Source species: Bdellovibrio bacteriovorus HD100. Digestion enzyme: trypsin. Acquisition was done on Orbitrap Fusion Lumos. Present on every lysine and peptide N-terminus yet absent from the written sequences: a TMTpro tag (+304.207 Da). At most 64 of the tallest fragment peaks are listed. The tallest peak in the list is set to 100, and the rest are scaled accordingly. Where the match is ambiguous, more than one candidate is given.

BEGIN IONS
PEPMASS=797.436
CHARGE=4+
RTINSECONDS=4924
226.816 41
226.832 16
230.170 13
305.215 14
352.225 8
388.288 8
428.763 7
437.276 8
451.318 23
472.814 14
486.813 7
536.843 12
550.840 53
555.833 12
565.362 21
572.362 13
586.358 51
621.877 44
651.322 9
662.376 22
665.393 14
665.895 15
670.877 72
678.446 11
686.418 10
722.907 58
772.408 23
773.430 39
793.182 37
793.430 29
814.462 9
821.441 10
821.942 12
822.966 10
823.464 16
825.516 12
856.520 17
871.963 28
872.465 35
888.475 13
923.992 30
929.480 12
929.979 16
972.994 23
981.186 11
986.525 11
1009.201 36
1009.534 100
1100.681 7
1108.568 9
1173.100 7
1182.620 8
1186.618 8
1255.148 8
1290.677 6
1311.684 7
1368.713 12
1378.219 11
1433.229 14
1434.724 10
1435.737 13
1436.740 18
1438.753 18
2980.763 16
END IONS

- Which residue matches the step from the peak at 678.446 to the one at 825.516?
  The two peaks differ by 147.070; this matches phenylalanine (F), residue mass 147.068.

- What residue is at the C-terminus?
  K = lysine.

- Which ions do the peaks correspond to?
  whole tag 305.215 | b(3)++ 352.225 | b(5)-NH3++ 428.763 | b(5)++ 437.276 | y(1) 451.318 | b(6)++ 486.813 | b(7)++ 550.840 | y(6)++ 555.833 | y(2) 565.362 | b(8)++ 586.358 | b(9)++ 621.877 | b(10)++ 665.393 | b(10)++ isotope 665.895 | y(8)++ 670.877 | y(3) 678.446 | b(3)-NH3 686.418 | b(11)++ 722.907 | b(12)++ 773.430 | parent-NH3++++ 793.182 | parent-NH3++++ isotope 793.430 | y(11)++ 821.441 | y(11)++ isotope 821.942 | b(13)++ 822.966 | b(13)++ isotope 823.464 | y(4) 825.516 | b(5)-NH3 856.520 | y(12)++ 871.963 | y(12)++ isotope 872.465 | b(15)++ 923.992 | y(13)++ 929.480 | y(13)++ isotope 929.979 | y(14)++ 972.994 | b(7) 1100.681 | b(18)-NH3++ 1108.568 | b(19)-NH3++ 1173.100 | b(20)++ 1255.148 | b(21)++ 1311.684 | b(22)++ 1368.713 | y(9)-NH3 1438.753

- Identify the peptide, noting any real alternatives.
  LRELGVQAASDTVSDTEREFLNK
ID confidence: firm

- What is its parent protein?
  Flagellin (B9G79_15400, A0A1Z3NBK6), residues 92 to 114 (shared; other genes: 1).